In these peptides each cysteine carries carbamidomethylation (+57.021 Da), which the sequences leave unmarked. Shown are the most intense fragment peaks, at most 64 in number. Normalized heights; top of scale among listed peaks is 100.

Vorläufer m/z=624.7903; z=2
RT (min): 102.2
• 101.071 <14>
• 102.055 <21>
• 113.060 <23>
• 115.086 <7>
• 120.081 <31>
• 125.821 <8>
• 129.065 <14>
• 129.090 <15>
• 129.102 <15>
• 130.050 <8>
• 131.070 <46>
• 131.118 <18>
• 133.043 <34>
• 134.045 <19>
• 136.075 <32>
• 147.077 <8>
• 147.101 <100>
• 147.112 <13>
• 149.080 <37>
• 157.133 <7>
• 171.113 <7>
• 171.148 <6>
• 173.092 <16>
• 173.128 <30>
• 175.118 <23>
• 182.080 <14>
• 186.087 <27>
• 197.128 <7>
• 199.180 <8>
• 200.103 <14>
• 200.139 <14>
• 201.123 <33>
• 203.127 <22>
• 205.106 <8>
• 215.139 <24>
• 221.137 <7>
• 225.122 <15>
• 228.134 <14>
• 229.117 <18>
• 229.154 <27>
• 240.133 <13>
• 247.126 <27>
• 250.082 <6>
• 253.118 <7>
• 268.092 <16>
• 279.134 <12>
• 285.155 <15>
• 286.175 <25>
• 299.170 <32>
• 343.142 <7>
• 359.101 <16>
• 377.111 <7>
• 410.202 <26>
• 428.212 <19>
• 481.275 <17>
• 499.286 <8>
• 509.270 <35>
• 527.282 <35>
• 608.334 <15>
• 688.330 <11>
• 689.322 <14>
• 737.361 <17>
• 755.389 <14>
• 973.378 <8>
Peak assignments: y1 +D 134.05, y2 +L 247.13, b4 428.21, b5 +V 527.28, b7 +VE 755.39, y2-H2O 229.12, b2-H2O 225.12, b4-H2O 410.20, b5-H2O 509.27, b6-H2O 608.33, a1 102.06, a2 215.14, a5 499.29, int(GQV) 285.16, int(LGQ) 299.17, int(ECS-H2O) 359.10, int(ECS) 377.11, imm(Q) 101.07, imm(C(cam)) 133.04
Proposed peptide: ELGQVVECSLD
Estimated probability: 0.99
Runners-up: none
Mods: only the fixed ones; Precursor mass error: -3.5 ppm; Share of listed intensity explained: 33%; Backbone bonds with an ion: 5 of 10; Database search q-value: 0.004; Protein match: Mucin-5B (MUC5B, Q9HC84); Observed mass: 1247.566 Da; Order not fixed by the main ion series: E1-Q4, V6-E7, C8-S9

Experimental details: The study's record names Mycobacterium tuberculosis and Homo sapiens. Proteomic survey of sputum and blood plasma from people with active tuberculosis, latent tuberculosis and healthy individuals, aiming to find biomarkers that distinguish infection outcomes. Experimental condition: extract: FASP tryptic digest. Proteolysis was carried out with trypsin. Mass spectrometer: Q Exactive. Fragmentation method: HCD.